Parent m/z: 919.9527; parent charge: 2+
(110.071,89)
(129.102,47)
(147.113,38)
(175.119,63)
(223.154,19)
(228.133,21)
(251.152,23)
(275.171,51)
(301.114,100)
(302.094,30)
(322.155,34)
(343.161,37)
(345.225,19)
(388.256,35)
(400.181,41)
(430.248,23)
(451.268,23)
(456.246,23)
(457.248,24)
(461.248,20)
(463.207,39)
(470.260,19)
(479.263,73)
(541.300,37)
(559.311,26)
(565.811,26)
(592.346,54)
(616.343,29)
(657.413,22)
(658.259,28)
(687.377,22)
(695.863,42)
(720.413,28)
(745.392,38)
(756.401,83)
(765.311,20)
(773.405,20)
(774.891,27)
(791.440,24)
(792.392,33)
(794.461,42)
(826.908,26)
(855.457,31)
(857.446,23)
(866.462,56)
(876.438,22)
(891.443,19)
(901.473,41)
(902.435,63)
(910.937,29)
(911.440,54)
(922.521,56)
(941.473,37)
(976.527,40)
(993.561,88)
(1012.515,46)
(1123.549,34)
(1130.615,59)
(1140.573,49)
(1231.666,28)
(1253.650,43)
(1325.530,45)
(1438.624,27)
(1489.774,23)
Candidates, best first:
1) WYEETHAQHQALGIR [0.99]
PTMs: none
Precursor mass error: +2.6 ppm
Bond coverage: 10 of 14
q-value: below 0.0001
Protein match: Microtubule-associated protein 1S (Map1s, Q8C052)
Protein positions: 937-951
Precursor neutral mass: 1837.891 Da
Peaks accounted for:
(110.071,89) [imm H]
(129.102,47) [?]
(147.113,38) [?]
(175.119,63) [y1]
(223.154,19) [?]
(228.133,21) [?]
(251.152,23) [?]
(275.171,51) [?]
(301.114,100) [?]
(302.094,30) [?]
(322.155,34) [a2]
(343.161,37) [?]
(345.225,19) [y3]
(388.256,35) [?]
(400.181,41) [?]
(430.248,23) [?]
(451.268,23) [?]
(456.246,23) [?]
(457.248,24) [?]
(461.248,20) [?]
(463.207,39) [?]
(470.260,19) [?]
(479.263,73) [?]
(541.300,37) [?]
(559.311,26) [?]
(565.811,26) [y10²⁺]
(592.346,54) [?]
(616.343,29) [y11²⁺]
(657.413,22) [y6]
(658.259,28) [?]
(687.377,22) [?]
(695.863,42) [?]
(720.413,28) [?]
(745.392,38) [y13²⁺]
(756.401,83) [?]
(765.311,20) [?]
(773.405,20) [?]
(774.891,27) [?]
(791.440,24) [?]
(792.392,33) [?]
(794.461,42) [y7]
(826.908,26) [y14²⁺]
(855.457,31) [?]
(857.446,23) [?]
(866.462,56) [?]
(876.438,22) [?]
(891.443,19) [?]
(901.473,41) [?]
(902.435,63) [?]
(910.937,29) [prec-H2O²⁺]
(911.440,54) [prec-NH3²⁺]
(922.521,56) [y8]
(941.473,37) [?]
(976.527,40) [y9-NH3]
(993.561,88) [y9]
(1012.515,46) [?]
(1123.549,34) [?]
(1130.615,59) [y10]
(1140.573,49) [?]
(1231.666,28) [y11]
(1253.650,43) [?]
(1325.530,45) [?]
(1438.624,27) [?]
(1489.774,23) [y13]

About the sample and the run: Sample: Mus musculus. Proteolysis: trypsin. The instrument was Orbitrap Exploris 480, and the fragmentation method was HCD.